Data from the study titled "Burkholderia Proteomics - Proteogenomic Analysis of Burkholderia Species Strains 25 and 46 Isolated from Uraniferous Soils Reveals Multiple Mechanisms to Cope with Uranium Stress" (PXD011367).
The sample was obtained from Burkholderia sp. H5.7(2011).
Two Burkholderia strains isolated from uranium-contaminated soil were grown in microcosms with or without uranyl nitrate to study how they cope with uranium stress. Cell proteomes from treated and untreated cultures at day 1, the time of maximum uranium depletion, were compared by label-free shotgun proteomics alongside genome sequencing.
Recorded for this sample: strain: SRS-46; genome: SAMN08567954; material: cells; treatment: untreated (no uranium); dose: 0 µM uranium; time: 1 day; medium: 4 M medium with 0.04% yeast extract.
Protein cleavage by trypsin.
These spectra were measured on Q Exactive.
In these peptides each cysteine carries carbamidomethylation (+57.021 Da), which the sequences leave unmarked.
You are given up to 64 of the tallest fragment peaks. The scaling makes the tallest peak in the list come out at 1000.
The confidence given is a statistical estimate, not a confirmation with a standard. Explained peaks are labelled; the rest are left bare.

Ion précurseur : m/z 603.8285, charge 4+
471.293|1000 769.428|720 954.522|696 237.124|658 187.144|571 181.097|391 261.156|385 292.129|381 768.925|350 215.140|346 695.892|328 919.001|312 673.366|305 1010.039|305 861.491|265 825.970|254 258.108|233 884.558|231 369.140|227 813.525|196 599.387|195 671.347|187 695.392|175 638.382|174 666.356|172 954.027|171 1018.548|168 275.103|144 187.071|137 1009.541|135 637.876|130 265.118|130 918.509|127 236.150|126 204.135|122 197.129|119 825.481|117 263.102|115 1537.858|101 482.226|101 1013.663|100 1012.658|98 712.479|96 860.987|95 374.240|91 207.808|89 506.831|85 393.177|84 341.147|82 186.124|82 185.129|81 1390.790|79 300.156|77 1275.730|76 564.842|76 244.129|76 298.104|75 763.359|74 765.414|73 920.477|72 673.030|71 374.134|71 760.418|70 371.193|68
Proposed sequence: no peptide assigned
Observed mass: 2411.285 Da